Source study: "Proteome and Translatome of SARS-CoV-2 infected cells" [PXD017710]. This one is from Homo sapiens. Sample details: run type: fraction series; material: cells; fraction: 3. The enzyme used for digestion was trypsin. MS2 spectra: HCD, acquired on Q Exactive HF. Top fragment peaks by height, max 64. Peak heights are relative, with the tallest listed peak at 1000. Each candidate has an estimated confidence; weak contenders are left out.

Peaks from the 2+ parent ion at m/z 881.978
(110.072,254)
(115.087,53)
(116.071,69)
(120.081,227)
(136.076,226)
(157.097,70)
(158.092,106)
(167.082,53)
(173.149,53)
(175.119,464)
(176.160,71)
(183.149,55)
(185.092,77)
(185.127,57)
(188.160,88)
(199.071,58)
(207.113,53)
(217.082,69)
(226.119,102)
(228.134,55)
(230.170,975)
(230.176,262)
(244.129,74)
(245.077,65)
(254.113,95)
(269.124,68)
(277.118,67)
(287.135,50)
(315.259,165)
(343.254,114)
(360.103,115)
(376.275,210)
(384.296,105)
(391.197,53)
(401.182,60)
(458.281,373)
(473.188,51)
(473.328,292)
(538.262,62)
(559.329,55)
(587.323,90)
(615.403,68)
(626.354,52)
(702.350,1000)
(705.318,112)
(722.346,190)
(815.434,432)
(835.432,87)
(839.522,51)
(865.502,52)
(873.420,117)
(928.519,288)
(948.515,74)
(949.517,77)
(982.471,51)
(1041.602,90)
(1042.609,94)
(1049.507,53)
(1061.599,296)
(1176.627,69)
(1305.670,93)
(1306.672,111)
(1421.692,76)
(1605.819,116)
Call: [+229.1629]-LDEDIILPSSFER (confident)
Formula: C76[13C]4H128N17[15N]O26
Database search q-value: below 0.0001
Protein match: HERV-H LTR-associating protein 2 (HHLA2, Q9UM44)
Protein positions: 43-55
Species: Homo sapiens
Stretches of unproven order: P8-S9, S10-E12
Fragment assignments: y1 175.119, y4 538.262, y6 722.346, y7 835.432, y8 948.515, y9 1061.599, y10 1176.627, y11 1305.670, b1 343.254, b2 458.281, b3 587.323, b4 702.350, b5 815.434, b6 928.519, b7 1041.602, y1-17 158.092, y2-17 287.135, y6-17 705.318, a1 315.259, a3 559.329, PS-28 internal 157.097, PS-18 internal 167.082, PS internal 185.092, DE-28 internal 217.082, DE internal 245.077, FE internal 277.118, DED internal 360.103, DEDI internal 473.188, immonium F 120.081, tag ion 230.170, y8 iso1 949.517, b7 iso1 1042.609, y11 iso1 1306.672